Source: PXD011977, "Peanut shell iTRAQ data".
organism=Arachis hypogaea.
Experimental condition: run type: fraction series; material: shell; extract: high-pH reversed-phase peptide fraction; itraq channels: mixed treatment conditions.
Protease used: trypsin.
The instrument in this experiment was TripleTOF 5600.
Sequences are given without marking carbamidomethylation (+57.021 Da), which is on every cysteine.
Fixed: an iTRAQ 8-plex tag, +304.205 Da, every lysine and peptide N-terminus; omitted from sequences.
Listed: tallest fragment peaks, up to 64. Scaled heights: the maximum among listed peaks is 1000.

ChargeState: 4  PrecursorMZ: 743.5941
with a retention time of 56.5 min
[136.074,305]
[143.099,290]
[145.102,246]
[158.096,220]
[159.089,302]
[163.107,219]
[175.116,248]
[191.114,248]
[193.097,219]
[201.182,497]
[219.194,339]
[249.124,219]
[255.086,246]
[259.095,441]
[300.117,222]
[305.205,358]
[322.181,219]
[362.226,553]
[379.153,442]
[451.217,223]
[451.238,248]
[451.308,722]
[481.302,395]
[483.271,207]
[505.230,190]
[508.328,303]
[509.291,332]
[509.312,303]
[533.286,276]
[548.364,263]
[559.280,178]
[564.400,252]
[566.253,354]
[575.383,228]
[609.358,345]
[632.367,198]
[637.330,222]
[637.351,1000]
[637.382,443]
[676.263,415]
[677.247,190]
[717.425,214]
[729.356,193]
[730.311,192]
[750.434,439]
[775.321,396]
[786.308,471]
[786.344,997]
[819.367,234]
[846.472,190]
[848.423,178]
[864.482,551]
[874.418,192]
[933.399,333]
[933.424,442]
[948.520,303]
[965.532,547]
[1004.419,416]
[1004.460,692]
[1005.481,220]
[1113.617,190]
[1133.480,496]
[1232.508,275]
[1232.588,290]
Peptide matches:
* GFQLNTPSDFNDVVEAFGYDEFR (confidence 99%)
Modified residues: only the fixed ones
Formula: C128[13C]7H191N32[15N]O43
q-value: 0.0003
Neutral mass: 2970.347 Da
Residues the ladder does not order: P7-V14, G18-Y19
Fragment ions: 175.116 y1, 322.181 y2, 451.238 y3, 566.253 y4, 786.344 y6, 933.399 y7, 1004.460 y8, 1133.480 y9, 362.226 b1, 509.312 b2, 637.351 b3, 750.434 b4, 864.482 b5, 965.532 b6, 846.472 b5-H2O, 948.520 b6-NH3, 481.302 a2, 609.358 a3, 300.117 internal-PSD, 136.074 immonium Y